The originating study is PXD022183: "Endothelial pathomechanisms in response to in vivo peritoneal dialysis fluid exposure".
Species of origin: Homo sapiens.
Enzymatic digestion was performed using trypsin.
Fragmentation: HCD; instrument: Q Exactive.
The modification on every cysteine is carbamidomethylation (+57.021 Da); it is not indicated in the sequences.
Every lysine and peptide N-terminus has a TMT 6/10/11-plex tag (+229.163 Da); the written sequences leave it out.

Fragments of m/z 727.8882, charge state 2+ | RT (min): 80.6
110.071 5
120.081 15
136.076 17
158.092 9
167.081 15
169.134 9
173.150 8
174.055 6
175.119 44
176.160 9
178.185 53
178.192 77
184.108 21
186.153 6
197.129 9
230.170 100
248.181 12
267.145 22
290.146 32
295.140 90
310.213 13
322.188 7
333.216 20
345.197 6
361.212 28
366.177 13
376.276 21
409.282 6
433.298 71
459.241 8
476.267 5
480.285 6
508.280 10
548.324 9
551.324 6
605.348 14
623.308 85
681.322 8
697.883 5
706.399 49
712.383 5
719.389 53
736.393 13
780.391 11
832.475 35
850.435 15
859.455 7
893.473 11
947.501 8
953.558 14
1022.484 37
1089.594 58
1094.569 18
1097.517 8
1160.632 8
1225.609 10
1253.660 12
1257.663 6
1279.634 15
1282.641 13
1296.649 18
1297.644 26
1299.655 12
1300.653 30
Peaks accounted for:
y1 +K 376.28
y2 +G 433.30
y3 +D 548.32
y4 +G 605.35
y5 +N 719.39
y6 +L 832.48
y7 +D 947.50
y8 +F 1094.57
b1 +M 361.21
b2 +F 508.28
b3 +D 623.31
b4 +L 736.39
b5 +N 850.44
b7 +GD 1022.48
a1 333.22
a2 480.29
imm F 120.08
cleaved tag 230.17
Suggested sequence: MFDLNGDGK [99%]
Chemical formula: C58[13C]8H105N13[15N]2O19S; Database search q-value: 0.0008; Protein's organism: Homo sapiens; Measured neutral mass: 1453.762 Da; Order not fixed by the main ion series: none